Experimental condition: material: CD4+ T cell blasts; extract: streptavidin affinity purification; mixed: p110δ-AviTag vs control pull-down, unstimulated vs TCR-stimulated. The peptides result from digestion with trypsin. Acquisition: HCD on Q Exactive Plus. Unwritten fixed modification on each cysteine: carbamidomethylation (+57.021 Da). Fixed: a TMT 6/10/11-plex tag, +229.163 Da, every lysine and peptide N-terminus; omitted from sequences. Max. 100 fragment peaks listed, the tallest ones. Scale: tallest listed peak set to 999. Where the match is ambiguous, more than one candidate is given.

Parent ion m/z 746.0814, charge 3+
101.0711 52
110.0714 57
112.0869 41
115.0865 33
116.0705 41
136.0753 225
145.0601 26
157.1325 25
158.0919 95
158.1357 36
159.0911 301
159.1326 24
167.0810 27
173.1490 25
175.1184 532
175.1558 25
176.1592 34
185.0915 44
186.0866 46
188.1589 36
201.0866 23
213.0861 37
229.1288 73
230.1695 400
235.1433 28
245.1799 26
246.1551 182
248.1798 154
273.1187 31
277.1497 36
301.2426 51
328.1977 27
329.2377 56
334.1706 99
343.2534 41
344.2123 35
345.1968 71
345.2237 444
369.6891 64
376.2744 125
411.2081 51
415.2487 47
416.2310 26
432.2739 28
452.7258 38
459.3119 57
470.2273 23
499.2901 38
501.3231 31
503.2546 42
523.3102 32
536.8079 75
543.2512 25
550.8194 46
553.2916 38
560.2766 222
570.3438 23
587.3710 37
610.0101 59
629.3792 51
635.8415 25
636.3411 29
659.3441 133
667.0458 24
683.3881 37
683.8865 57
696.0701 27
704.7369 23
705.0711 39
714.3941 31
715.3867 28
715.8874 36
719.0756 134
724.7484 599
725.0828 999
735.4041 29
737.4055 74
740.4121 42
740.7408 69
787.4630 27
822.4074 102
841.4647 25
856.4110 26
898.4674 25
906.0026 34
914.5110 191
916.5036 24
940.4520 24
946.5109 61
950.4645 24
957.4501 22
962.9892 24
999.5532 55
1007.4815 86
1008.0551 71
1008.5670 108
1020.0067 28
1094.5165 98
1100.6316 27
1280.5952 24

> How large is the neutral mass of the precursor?
2235.222 Da = 3 × (m/z − 1.00728).

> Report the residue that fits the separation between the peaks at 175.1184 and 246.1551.
Spacing 71.0367 -> alanine (A), residue mass 71.0371.

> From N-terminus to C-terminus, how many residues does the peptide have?
The peptide has 15 residues.

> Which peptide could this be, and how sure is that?
VSKEM[Oxidation]DRETLIDVAR
Assignment confidence: confident

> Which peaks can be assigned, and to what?
| m/z | ion |
|---|---|
| 112.0869 | imm(R-NH3) |
| 158.0919 | y1-NH3 |
| 175.1184 | y1 |
| 229.1288 | y2-NH3 |
| 230.1695 | cleaved tag |
| 246.1551 | y2 |
| 301.2426 | a1 |
| 328.1977 | y3-NH3 |
| 329.2377 | b1 |
| 345.2237 | y3 |
| 536.8079 | y9++ |
| 724.7484 | parent-CH4SO+++ |
| 725.0828 | parent-CH4SO+++ iso1 |
| 740.4121 | parent-NH3+++ |
| 740.7408 | parent-NH3+++ iso1 |
| 787.4630 | y7 |
| 916.5036 | y8 |
| 946.5109 | b12++ |
| 1100.6316 | b6-CH4SO |

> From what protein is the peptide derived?
T-complex protein 1 subunit zeta (Cct6a, P80317), residues 139 to 153.

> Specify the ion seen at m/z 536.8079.
It is y9++ at m/z 536.8079: the last 9 residues (RETLIDVAR), charge 2+.